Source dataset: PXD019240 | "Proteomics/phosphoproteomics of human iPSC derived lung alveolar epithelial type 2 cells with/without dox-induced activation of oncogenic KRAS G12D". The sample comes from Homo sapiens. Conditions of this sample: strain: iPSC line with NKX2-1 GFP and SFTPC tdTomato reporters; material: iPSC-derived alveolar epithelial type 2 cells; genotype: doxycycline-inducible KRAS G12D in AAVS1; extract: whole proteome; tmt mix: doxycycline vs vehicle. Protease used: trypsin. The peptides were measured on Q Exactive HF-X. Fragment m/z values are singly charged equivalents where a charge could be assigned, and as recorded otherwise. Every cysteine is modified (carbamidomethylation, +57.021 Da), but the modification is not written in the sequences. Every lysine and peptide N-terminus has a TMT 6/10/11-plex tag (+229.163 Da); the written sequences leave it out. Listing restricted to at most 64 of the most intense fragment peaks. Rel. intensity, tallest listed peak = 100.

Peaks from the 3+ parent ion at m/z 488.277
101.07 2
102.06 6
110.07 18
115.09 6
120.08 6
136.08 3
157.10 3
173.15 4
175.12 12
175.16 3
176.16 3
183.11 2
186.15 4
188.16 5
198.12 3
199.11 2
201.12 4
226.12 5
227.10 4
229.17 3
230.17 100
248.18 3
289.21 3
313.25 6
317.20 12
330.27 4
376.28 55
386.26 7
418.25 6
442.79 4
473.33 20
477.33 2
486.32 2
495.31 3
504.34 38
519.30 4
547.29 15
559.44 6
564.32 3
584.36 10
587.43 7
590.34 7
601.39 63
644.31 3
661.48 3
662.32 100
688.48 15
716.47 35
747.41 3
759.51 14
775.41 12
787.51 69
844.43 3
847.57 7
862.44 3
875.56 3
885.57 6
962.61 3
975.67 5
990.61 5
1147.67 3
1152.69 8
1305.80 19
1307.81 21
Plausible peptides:
* STEDLSPQK - near certain, 99%
Mods: only the fixed ones
Calculated mass: 1461.8081 Da
Matched intensity: 54%
Bond coverage: 8 of 8
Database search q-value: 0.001
Source protein: Erbin (ERBIN, Q96RT1)
Residues: 852-860
Identified fragments: 101.07: imm Q | 102.06: imm E | 230.17: tag ion | 289.21: a1 | 317.20: b1 | 376.28: y1 | 418.25: b2 | 486.32: y2-H2O | 504.34: y2 | 519.30: a3 | 547.29: b3 | 584.36: y3-NH3 | 601.39: y3 | 644.31: b4-H2O | 662.32: b4 | 747.41: a5 | 775.41: b5 | 844.43: b6-H2O | 862.44: b6